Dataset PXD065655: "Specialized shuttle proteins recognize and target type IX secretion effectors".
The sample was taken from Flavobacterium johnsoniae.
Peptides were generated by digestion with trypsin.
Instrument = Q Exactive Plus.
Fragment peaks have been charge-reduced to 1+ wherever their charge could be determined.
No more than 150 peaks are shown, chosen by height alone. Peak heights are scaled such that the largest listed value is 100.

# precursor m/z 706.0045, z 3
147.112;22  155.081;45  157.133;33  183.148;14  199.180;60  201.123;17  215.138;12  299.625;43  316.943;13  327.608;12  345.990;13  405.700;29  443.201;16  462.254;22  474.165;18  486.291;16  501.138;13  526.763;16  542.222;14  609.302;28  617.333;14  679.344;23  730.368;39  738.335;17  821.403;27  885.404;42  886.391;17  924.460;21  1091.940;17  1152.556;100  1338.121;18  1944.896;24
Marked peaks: y1 +K (147.112); y4 +DIS (462.254); y5 +M[+15.9949] (609.302); y6 +E (738.335); y7 +F (885.404); y7++ (443.201); y10 +PGI (1152.556); y7-CH4SO (821.403); a2 (199.180)
Sequence: LIGGPM[+15.9949]DYTPGIFEM[+15.9949]DISK - 90%
Calculated monoisotopic mass: 2114.9904 Da; Share of listed intensity explained: 41%; Bond coverage: 6 of 18; Observed mass: 2114.992 Da